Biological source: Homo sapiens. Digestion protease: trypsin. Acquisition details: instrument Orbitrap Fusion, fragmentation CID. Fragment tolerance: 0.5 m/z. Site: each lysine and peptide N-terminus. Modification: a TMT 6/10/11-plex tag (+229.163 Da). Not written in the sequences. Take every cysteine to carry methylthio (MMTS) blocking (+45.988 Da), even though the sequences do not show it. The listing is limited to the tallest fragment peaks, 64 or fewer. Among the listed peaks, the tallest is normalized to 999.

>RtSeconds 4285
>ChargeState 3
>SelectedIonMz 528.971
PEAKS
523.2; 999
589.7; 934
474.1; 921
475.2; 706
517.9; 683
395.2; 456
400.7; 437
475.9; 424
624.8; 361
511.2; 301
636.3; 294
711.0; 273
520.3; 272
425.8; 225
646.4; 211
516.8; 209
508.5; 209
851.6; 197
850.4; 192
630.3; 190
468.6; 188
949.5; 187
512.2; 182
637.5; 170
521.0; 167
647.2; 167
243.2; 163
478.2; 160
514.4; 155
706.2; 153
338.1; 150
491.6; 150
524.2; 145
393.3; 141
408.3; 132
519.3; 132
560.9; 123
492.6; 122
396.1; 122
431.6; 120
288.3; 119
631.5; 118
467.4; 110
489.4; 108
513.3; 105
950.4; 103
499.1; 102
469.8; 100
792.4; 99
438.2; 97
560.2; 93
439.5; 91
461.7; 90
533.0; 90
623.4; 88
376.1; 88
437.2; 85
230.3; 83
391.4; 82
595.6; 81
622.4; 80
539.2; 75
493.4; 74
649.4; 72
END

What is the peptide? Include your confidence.
1. TVSIYGVIQGYR (0.99)

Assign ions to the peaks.
338.1 -> y2 | 395.2 -> y3 | 396.1 -> y3 isotope | 425.8 -> b6^2+ | 478.2 -> y8^2+ | 489.4 -> a3 | 523.2 -> y4 | 524.2 -> y4 isotope | 624.8 -> b10^2+ | 630.3 -> b4 | 636.3 -> y5 | 792.4 -> y7 | 850.4 -> b6 | 949.5 -> b7 | 950.4 -> b7 isotope

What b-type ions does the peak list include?
b4, b6, b7 and b10.

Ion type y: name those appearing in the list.
y2, y3, y4, y5, y7 and y8.